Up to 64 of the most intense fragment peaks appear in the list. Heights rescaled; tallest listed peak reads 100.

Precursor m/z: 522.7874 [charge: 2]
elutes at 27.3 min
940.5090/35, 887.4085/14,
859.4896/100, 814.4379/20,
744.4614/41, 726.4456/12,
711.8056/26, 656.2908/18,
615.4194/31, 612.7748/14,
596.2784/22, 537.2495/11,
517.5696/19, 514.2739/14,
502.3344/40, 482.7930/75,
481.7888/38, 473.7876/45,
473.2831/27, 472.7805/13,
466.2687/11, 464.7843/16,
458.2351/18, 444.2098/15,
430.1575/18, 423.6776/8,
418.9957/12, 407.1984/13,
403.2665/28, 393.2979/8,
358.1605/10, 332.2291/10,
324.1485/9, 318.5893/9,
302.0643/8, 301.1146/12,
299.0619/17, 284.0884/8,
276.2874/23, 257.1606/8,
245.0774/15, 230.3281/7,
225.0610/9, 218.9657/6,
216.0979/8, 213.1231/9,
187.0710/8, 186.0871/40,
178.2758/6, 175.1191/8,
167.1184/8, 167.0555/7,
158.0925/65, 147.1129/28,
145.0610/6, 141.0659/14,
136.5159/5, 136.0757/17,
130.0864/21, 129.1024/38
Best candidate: NADEIVAGKK - firm
Modified residues: none
Elemental formula: C44H77N13O16
Calculated monoisotopic mass: 1043.5611 Da
Mass error: -0.8 ppm
Share of listed intensity explained: 44%
Bonds covered: 7 of 9
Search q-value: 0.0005
Precursor neutral mass: 1043.560 Da
Identified fragments:
147.1129: y1
332.2291: y3
403.2665: y4
502.3344: y5
615.4194: y6
744.4614: y7
859.4896: y8
186.0871: b2
301.1146: b3
430.1575: b4
129.1024: y1-H2O
130.0864: y1-NH3
726.4456: y7-H2O
284.0884: b3-NH3
158.0925: a2
514.2739: precursor-NH3²⁺
257.1606: int(AGK)
358.1605: int(DEI)

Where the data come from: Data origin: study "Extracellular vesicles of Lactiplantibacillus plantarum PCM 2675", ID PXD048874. Recorded for this sample: organism: Lactiplantibacillus plantarum; strain: PCM 2675; material: extracellular vesicles; medium: MRS agar. The proteins underwent trypsin digestion. Instrument for these spectra: Q Exactive HF.